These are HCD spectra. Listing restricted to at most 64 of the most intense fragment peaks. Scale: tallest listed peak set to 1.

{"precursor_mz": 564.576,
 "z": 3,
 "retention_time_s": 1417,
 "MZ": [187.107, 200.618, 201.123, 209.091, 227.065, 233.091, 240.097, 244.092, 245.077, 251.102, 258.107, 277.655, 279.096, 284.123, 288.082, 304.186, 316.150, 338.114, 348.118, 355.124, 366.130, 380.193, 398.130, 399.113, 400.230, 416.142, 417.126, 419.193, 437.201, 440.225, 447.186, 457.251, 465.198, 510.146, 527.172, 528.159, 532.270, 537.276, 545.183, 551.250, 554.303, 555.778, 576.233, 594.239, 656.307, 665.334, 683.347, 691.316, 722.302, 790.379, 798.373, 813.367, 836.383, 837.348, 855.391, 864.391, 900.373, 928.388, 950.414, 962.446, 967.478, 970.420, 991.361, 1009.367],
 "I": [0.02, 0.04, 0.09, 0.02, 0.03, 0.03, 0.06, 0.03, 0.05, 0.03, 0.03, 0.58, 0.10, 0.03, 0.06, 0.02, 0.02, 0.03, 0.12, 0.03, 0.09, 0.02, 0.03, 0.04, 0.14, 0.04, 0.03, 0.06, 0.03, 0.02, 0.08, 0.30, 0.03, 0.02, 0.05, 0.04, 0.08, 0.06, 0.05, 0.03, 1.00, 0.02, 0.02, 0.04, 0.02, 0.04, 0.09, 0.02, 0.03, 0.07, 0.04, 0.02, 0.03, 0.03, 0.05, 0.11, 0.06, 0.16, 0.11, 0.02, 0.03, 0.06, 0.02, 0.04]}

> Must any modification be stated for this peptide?
None to report.

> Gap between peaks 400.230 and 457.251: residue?
A gap of 57.021 fits glycine (G), residue mass 57.021.

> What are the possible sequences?
YDSVEQDGDEPGPQR (secure)

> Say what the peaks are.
{"554.303": "y5", "277.655": "y5 2+", "457.251": "y4", "400.230": "y3", "348.118": "b3-H2O", "279.096": "b2", "683.347": "y6", "366.130": "b3", "447.186": "b4-H2O", "288.082": "internal-DGD", "240.097": "internal-EQ-H2O", "419.193": "y8-H2O 2+", "970.420": "y9", "537.276": "y5-NH3", "245.077": "internal-DE", "855.391": "y8", "594.239": "b5", "1009.367": "b9", "665.334": "y6-H2O", "416.142": "internal-QDGD", "200.618": "y3 2+", "798.373": "y7", "437.201": "a4", "465.198": "b4", "251.102": "a2", "244.092": "internal-QD", "417.126": "internal-DGDE", "258.107": "internal-EQ", "227.065": "internal-DE-H2O", "284.123": "internal-EPG", "722.302": "b6", "380.193": "internal-PGPQ", "576.233": "b5-H2O", "991.361": "b9-H2O", "440.225": "y4-NH3", "187.107": "internal-SV", "316.150": "internal-SVE"}

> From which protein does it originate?
RNA-binding protein 8A (RBM8A, Q9Y5S9), residues 54 to 68.

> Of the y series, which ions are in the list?
y3, y4, y5, y6, y7, y8 and y9.